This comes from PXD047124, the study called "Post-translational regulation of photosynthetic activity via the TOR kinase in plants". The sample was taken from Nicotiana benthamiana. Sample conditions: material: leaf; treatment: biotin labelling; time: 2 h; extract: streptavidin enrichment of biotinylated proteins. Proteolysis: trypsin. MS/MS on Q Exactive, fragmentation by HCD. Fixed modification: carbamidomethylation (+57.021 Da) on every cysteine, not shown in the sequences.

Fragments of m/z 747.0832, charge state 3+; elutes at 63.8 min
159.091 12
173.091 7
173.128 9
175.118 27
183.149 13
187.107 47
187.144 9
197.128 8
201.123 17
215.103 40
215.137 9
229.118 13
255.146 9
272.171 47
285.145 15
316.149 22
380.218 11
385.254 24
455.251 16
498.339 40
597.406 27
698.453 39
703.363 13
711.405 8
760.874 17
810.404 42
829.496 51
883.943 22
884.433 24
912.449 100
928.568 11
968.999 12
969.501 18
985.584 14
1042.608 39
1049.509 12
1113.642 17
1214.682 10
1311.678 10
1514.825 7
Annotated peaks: 829.496 y(7); 187.107 a(2); 272.171 y(2); 215.103 b(2); 498.339 y(4); 1042.608 y(10); 698.453 y(6); 175.118 y(1); 597.406 y(5); 385.254 y(3); 316.149 b(3); 1113.642 y(11); 201.123 internal VT; 985.584 y(9); 928.568 y(8); 1214.682 y(12); 1311.678 b(14); 173.128 internal VT-28; 255.146 y(2)-17; 173.091 internal TA
Potential peptides: {"DVTPLSLGLETAGGVMTVLIPR": "99%"}
Mass error: -0.7 ppm
Explained intensity: 57%
Measured neutral mass: 2238.228 Da
Termini: one end was not made by the enzyme